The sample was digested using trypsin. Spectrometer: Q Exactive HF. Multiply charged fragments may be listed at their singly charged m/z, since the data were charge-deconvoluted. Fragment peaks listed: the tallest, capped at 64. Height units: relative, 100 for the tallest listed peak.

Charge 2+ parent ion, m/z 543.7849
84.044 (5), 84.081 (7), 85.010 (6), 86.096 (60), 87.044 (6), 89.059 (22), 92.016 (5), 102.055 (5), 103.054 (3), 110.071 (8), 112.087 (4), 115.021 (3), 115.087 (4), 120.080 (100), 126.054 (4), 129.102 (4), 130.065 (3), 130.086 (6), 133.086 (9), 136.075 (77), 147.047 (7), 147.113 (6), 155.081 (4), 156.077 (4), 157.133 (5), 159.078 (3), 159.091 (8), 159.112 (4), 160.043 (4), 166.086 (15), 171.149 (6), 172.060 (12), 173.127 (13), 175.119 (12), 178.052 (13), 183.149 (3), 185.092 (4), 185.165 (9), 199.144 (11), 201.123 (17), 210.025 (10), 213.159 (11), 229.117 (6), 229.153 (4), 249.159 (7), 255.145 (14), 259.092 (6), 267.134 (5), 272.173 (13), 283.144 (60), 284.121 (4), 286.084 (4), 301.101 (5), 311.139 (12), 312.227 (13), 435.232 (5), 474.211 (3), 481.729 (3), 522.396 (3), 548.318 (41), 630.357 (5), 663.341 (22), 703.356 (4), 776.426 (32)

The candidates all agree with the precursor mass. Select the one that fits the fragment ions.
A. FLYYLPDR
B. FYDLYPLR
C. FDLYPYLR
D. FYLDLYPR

D: FYLDLYPR. The counts of b and y ions that match are 2 for A, 4 for B, 2 for C and 7 for D.

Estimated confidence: very high
Fragment matches: immonium F = 120.080, immonium Y = 136.075, immonium L/I = 86.096, a2+ = 283.144, y4+ = 548.318, y6+ = 776.426, y5+ = 663.341, int LD-CO = 201.123, y2-NH3+ = 255.145, y2+ = 272.173, b2+ = 311.139, y1+ = 175.119, int LD = 229.117, y3+ = 435.232, immonium R-NH3 = 112.087